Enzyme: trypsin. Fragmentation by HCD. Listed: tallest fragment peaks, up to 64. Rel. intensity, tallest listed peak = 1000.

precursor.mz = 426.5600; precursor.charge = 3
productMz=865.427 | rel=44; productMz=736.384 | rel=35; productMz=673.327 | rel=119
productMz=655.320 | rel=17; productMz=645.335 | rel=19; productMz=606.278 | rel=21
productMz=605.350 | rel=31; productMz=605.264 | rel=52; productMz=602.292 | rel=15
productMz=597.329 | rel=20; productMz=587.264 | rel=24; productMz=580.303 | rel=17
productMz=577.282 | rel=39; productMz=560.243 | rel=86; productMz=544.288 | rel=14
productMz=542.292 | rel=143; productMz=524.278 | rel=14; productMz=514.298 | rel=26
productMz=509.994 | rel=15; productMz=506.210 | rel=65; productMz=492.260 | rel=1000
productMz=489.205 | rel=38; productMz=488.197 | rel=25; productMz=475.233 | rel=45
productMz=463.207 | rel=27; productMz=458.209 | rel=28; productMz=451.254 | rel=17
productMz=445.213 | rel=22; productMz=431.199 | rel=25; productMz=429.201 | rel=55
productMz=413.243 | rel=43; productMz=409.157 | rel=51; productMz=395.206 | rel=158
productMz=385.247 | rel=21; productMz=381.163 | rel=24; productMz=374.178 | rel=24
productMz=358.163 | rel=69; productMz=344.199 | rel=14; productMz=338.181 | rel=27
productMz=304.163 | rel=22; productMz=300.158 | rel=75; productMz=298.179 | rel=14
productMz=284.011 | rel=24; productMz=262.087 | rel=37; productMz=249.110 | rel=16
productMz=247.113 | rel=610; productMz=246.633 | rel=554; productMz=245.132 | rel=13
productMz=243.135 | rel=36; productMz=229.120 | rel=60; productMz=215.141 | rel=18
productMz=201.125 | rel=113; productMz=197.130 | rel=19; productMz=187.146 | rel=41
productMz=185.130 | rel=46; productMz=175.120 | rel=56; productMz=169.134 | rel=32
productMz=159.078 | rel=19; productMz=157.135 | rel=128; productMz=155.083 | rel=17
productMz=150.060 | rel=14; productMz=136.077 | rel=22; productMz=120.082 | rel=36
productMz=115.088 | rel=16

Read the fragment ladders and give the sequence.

The precursor appears at m/z 426.5600 with charge 3+; its neutral mass is 1276.658 Da.

y series read C-terminus first; origin at water plus a proton (19.018):
y1 175.120: +156.102 = R
y2 338.181: +163.061 = Y
y3 395.206: +57.025 = G
y4 492.260: +97.054 = P
y5 605.350: +113.090 = L/I
y6 736.384: +131.034 = M
y7 865.427: +129.043 = E
From the final y ion to the full peptide (MH+): 412.24 = residues left unassigned

The b series is read from the N-terminus and starts from a proton (1.007):
b2 185.130: +184.123 = a gap that fits A + L/I (order open)
b3 300.158: +115.028 = a mass that would fit D
b4 413.243: +113.085 = L/I
b5 542.292: +129.049 = E
b6 673.327: +131.035 = M

From these steps alone: <184.123><115.028>LEMLPGYR. L stands for leucine or isoleucine, which have the same mass.

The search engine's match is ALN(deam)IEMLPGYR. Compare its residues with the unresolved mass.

Gap 184.123 -> AL (184.121)
Gap 115.028 -> N(deam) (115.027)
Total: 1276.649 Da calculated, 1276.658 Da from the precursor.

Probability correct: 99%
Matched peaks:
136.077 → immonium Y
155.083 → PG internal
157.135 → a2
175.120 → y1
185.130 → b2
201.125 → LN(deam)-28 internal
215.141 → IE-28 internal
229.120 → LN(deam) internal
243.135 → IE internal
245.132 → ML internal
246.633 → y4(2+)
300.158 → b3
338.181 → y2
358.163 → N(deam)IE internal
374.178 → IEM internal
385.247 → a4
395.206 → y3
413.243 → b4
475.233 → y4-17
489.205 → N(deam)IEM internal
492.260 → y4
524.278 → b5-18
542.292 → b5
605.350 → y5
645.335 → a6
655.320 → b6-18
673.327 → b6
736.384 → y6
865.427 → y7